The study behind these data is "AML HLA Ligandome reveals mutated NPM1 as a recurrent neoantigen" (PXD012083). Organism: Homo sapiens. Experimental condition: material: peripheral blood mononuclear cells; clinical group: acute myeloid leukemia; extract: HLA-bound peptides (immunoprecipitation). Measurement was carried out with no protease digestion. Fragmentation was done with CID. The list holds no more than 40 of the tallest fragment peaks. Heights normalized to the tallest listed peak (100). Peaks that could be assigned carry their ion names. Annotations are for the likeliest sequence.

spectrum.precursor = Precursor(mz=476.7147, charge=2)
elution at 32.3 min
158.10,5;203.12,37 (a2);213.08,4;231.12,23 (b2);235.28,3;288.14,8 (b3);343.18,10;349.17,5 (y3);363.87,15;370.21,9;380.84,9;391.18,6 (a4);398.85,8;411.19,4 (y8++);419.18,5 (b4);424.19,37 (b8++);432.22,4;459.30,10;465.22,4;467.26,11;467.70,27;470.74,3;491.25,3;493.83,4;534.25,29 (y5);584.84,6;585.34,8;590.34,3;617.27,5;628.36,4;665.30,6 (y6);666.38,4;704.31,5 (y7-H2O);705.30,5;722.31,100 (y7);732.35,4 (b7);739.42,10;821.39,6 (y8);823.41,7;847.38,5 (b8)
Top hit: MVGMGQKDS - 99%
Modifications: none | Mass error: -0.6 ppm | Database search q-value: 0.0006 | Precursor neutral mass: 951.415 Da